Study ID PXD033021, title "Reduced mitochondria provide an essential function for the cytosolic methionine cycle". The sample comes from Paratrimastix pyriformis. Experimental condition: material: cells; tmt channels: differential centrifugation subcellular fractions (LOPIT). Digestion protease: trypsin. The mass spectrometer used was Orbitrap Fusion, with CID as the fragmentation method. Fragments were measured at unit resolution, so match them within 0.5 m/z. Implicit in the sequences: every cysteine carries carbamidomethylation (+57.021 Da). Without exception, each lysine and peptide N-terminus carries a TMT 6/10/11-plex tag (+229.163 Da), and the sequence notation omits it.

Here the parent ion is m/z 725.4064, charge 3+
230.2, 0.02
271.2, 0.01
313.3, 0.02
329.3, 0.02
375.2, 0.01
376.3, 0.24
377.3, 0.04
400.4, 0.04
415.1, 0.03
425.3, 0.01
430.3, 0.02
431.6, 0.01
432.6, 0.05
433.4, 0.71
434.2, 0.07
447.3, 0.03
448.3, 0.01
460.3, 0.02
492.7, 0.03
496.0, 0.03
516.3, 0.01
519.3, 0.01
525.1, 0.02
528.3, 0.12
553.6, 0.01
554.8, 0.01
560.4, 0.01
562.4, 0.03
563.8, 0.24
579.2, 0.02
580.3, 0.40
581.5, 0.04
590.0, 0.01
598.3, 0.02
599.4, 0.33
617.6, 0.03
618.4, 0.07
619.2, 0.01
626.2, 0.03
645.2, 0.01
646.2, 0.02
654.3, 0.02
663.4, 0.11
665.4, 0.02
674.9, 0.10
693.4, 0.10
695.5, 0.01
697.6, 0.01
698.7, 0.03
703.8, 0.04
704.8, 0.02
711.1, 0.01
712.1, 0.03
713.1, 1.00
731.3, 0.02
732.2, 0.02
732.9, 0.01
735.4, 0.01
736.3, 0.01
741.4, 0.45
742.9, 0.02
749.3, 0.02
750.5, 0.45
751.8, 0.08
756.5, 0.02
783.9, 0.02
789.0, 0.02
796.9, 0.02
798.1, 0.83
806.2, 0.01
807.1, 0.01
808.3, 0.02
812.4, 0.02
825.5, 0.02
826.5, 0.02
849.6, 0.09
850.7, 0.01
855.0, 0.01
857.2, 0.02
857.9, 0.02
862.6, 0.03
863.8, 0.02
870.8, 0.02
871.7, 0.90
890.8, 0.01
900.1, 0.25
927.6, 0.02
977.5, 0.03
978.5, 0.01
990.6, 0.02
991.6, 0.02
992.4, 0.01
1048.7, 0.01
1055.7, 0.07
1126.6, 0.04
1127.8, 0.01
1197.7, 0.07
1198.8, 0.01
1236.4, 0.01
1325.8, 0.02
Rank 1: VAPEWDGAAAQVGLFGK (near certain)
Molecular formula: C95[13C]8H158N22[15N]2O27
Error: +1.7 ppm
Share of listed intensity explained: 82%
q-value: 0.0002
Source protein: E3 ubiquitin-protein ligase HECTD1 (PAPYR_9172, A0ABQ8UEP8)
Taxon: Paratrimastix pyriformis
Order not shown by the fragments: V1-A2, P3-A8
Fragment ions: 376.3 (y1) | 433.4 (y2) | 580.3 (y3) | 693.4 (y4) | 750.5 (y5) | 849.6 (y6) | 977.5 (y7) | 525.1 (y8 2+) | 400.4 (b2) | 1055.7 (b8) | 528.3 (b8 2+) | 1126.6 (b9) | 563.8 (b9 2+) | 1197.7 (b10) | 599.4 (b10 2+) | 663.4 (b11 2+) | 713.1 (b12 2+) | 741.4 (b13 2+) | 798.1 (b14 2+) | 871.7 (b15 2+) | 900.1 (b16 2+) | 562.4 (y3-H2O) | 789.0 (b14-H2O 2+) | 862.6 (b15-H2O 2+) | 377.3 (y1 isotope) | 434.2 (y2 isotope) | 581.5 (y3 isotope) | 850.7 (y6 isotope) | 978.5 (y7 isotope) | 1127.8 (b9 isotope) | 1198.8 (b10 isotope)